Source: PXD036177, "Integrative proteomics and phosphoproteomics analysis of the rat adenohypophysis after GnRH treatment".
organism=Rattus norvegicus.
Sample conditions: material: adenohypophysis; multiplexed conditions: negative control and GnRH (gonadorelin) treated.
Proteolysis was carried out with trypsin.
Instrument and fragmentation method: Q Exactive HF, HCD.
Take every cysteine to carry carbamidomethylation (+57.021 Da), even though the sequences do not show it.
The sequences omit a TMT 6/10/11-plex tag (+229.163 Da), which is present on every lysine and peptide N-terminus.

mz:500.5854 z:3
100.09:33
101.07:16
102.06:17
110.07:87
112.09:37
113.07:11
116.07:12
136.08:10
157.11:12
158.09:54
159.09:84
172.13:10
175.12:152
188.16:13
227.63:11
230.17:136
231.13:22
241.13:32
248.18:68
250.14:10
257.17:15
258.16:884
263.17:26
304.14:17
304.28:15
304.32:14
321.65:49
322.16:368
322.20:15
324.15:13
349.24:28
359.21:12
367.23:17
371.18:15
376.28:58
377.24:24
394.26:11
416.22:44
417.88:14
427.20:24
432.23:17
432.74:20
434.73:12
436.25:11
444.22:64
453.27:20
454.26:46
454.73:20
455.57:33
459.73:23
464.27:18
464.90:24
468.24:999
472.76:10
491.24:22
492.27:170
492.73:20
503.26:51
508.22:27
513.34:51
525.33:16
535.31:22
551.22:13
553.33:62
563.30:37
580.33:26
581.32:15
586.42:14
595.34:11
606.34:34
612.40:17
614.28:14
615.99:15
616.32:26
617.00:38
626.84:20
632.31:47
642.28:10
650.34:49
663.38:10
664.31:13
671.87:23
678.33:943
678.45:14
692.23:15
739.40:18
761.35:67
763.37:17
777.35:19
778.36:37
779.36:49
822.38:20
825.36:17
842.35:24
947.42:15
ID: HSVWEESGPSR [strong]
PTMs: only the fixed ones
Mass error: -1.6 ppm
Explained intensity: 18%
Bond coverage: 9 of 10
Peak annotations: 102.06 = immonium E; 110.07 = immonium H; 112.09 = immonium R-NH3; 157.11 = y1-H2O; 158.09 = y1-NH3; 159.09 = immonium W; 175.12 = y1; 227.63 = b2(2+); 230.17 = intact tag; 359.21 = y3; 367.23 = b1; 416.22 = y4; 434.73 = b5(2+); 436.25 = b2-H2O; 454.26 = b2; 503.26 = y5; 525.33 = a3; 535.31 = b3-H2O; 553.33 = b3; 614.28 = y6-H2O; 632.31 = y6; 739.40 = b4; 761.35 = y7; 947.42 = y8